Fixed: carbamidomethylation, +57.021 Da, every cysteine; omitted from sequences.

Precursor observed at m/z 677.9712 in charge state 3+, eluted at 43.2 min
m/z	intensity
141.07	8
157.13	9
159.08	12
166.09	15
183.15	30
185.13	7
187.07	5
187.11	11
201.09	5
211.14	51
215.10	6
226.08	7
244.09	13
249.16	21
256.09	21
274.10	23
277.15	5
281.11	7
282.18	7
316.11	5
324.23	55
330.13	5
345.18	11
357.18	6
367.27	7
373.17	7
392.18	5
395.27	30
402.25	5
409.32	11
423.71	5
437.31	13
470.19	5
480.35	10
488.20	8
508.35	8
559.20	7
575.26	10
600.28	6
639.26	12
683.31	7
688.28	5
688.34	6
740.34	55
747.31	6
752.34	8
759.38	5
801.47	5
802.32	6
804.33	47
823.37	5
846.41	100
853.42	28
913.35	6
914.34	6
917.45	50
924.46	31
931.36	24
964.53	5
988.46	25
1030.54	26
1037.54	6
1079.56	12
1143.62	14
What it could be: {"ASDVDAENELALGM[Oxidation]RYDF": "almost certain"}
PTMs: oxidation on M14 | Molecular formula: C86H130N22O33S | Share of listed intensity explained: 40% | Cleavages seen: 13 of 17 | Residues the ladder does not order: A1-S2, A6-E7, A11-L12, R15-Y16
Annotated peaks: 141.07: b2-18 | 159.08: b2 | 166.09: y1 | 256.09: b3-18 | 274.10: b3 | 281.11: y2 | 316.11: internal DAE | 330.13: internal DVD | 345.18: a4 | 357.18: internal NEL | 373.17: b4 | 470.19: b5-18 | 488.20: b5 | 600.28: y4 | 683.31: y5-64 | 688.28: b7 | 740.34: y6-64 | 747.31: y5 | 802.32: b8 | 804.33: y6 | 853.42: y7-64 | 913.35: b9-18 | 914.34: b9-17 | 924.46: y8-64 | 931.36: b9 | 988.46: y8 | 1037.54: y9-64
Probably co-isolated: LPLLAPMSEVAGR, 2+, precursor 677.38. Ions: 211.14: b2 | 324.23: b3 | 402.25: y4 | 437.31: b4 | 508.35: b5 | 846.41: y8 | 917.45: y9 | 1030.54: y10 | 1143.62: y11

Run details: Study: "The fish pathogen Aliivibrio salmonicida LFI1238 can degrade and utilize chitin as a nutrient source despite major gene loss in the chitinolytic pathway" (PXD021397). Origin (species): Aliivibrio salmonicida LFI1238. Experimental condition: strain: LFI1238; medium: minimal medium with 1% beta-chitin as sole carbon source; time: mid-exponential phase. The proteins were cleaved with trypsin. Which instrument and fragmentation? Q Exactive and HCD.